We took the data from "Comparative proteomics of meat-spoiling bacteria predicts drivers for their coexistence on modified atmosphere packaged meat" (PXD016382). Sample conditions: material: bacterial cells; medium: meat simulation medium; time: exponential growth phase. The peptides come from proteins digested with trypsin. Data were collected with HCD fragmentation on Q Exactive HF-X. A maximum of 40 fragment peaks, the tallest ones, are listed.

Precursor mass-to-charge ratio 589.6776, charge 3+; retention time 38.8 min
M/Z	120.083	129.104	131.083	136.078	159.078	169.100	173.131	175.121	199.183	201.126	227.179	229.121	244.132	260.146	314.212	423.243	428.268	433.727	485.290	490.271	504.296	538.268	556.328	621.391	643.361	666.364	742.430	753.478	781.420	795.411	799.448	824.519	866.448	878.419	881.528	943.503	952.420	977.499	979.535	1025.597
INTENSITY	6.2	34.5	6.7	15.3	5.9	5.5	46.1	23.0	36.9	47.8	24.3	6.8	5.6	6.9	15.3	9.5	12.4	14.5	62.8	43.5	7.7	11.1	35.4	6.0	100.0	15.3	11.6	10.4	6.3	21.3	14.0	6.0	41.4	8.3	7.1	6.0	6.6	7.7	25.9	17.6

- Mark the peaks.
  175.12 is y1 +R, 428.27 is y4 +GPV, 485.29 is y5 +G, 556.33 is y6 +A, 643.36 is y7 +S, 742.43 is y8 +V, 799.45 is y9 +G, 943.50 is y11 +GS, 227.18 is b2 +IL, 753.48 is b7, 824.52 is b8 +A, 1025.60 is b11 +GSG, 504.30 is b11-H2O++, 199.18 is a2, 131.08 is SA-CO internal, 159.08 is SA internal, 169.10 is PA internal, 244.13 is SGV internal, 260.15 is MK internal

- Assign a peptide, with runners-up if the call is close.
  * ILMKPAVAGSGVSAGGPVR (firm)

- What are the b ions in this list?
  b2, b7, b8 and b11.